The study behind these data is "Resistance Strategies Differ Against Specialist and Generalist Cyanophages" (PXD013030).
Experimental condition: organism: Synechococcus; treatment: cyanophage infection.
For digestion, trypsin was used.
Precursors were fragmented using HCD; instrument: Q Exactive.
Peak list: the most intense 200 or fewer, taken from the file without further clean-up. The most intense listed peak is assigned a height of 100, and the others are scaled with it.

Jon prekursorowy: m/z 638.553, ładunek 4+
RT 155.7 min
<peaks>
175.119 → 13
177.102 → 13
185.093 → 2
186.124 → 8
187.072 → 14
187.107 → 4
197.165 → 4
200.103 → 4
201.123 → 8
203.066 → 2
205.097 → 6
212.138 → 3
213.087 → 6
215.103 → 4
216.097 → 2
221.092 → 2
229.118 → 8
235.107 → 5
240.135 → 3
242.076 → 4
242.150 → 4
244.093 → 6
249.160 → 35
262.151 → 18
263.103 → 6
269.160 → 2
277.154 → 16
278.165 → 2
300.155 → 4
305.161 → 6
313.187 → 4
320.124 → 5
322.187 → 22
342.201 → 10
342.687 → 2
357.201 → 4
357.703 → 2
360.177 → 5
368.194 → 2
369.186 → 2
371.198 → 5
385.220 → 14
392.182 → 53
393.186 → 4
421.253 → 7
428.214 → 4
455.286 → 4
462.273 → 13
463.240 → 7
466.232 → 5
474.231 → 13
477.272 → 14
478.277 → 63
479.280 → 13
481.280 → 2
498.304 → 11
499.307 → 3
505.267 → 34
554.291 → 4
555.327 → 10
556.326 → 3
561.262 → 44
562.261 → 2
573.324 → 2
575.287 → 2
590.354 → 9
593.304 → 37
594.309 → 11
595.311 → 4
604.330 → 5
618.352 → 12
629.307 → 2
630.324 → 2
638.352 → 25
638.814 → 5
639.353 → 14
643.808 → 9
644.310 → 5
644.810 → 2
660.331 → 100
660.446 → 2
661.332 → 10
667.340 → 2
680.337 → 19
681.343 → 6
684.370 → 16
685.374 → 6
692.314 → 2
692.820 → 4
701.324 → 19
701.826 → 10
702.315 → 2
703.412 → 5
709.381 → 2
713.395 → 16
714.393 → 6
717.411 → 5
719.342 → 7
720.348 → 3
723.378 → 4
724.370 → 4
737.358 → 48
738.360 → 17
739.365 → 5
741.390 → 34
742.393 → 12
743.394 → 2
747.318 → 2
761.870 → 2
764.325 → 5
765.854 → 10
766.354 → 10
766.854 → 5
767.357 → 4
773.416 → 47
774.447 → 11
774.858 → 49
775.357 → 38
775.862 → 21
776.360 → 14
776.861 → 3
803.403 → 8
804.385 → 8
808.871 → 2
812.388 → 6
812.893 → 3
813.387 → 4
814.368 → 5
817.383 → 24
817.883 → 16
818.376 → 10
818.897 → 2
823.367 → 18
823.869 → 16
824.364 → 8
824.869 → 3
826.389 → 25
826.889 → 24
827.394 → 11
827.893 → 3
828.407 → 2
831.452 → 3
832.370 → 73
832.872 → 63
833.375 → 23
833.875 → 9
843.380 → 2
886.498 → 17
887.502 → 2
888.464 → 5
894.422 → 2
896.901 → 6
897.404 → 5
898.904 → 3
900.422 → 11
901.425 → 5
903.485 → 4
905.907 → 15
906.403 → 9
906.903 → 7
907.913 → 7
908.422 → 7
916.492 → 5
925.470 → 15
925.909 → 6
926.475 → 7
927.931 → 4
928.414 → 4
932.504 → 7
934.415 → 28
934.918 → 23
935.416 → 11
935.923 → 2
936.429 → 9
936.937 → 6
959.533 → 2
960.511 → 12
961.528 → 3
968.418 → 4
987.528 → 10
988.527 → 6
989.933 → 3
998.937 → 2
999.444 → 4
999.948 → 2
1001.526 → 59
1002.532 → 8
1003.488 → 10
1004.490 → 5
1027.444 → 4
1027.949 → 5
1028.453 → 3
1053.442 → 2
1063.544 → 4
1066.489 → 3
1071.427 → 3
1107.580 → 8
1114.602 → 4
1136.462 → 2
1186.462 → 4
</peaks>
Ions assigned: y1 175.119; y2 322.187; y3 421.253; y4 478.277; y5 593.304; y6 680.337; y7 737.358; y7^2 369.186; y8 900.422; y11^2 643.808; y12^2 701.324; y13^2 774.858; y14^2 832.370; y15^2 905.907; y16^2 934.415; y17^2 998.937; y18^2 1027.444; b3 385.220; b4 498.304; b5 555.327; b5^2 278.165; b6 684.370; b6^2 342.687; b7 741.390; b7^2 371.198; b8 888.464; b9 1003.488; b14^2 826.389; b15^2 907.913; y2-17 305.161; y7-18 719.342; y7-18^2 360.177; y12-18^2 692.314; y13-18^2 765.854; y14-18^2 823.367; y15-18^2 896.901; y16-17^2 925.909; y17-18^2 989.933; b2-17 240.135; b3-17 368.194; b4-17 481.280; b5-18^2 269.160; b6-17 667.340; b7-18 723.378; b7-17 724.370; b14-18^2 817.383; a7 713.395; internal GF-28 177.102; internal GE 187.072; internal AQ 200.103; internal SD 203.066; internal GF 205.097; internal YG 221.092; internal FD-28 235.107; internal QL 242.150; internal GEG 244.093; internal FD 263.103; internal LGE 300.155; internal AQL 313.187; internal GFD 320.124; internal QLGE 428.214; y4 M+1 479.280; b4 M+1 499.307; b5 M+1 556.326; y5 M+1 594.309; y5 M+2 595.311; y11^2 M+1 644.310; y11^2 M+2 644.810; y6 M+1 681.343; b6 M+1 685.374; y12^2 M+1 701.826; a7 M+1 714.393; y7-18 M+1 720.348; y7 M+1 738.360; y7 M+2 739.365; b7 M+1 742.393; b7 M+2 743.394; y13-18^2 M+1 766.354; y13-18^2 M+2 766.854; y13-18^2 M+3 767.357; y13^2 M+1 775.357; y13^2 M+2 775.862; y13^2 M+3 776.360; b14-18^2 M+1 817.883; y14-18^2 M+1 823.869; y14-18^2 M+2 824.364; y14-18^2 M+3 824.869; b14^2 M+1 826.889; b14^2 M+2 827.394; b14^2 M+3 827.893; y14^2 M+1 832.872; y14^2 M+2 833.375; y14^2 M+3 833.875; y15-18^2 M+1 897.404; y8 M+1 901.425; y15^2 M+1 906.403; y15^2 M+2 906.903; b15^2 M+1 908.422; y16^2 M+1 934.918; y16^2 M+2 935.416; y16^2 M+3 935.923; y17^2 M+1 999.444; y17^2 M+2 999.948; b9 M+1 1004.490; y18^2 M+1 1027.949; y18^2 M+2 1028.453
Candidate peptides:
1. K[Carbamidomethyl]AQLGEGFDFDRETYGSDGVFR | moderate, 70%
2. [Carbamidomethyl]-KAQLGEGFDFDRETYGSDGVFR | very weak, 20%
Neutral mass: 2550.183 Da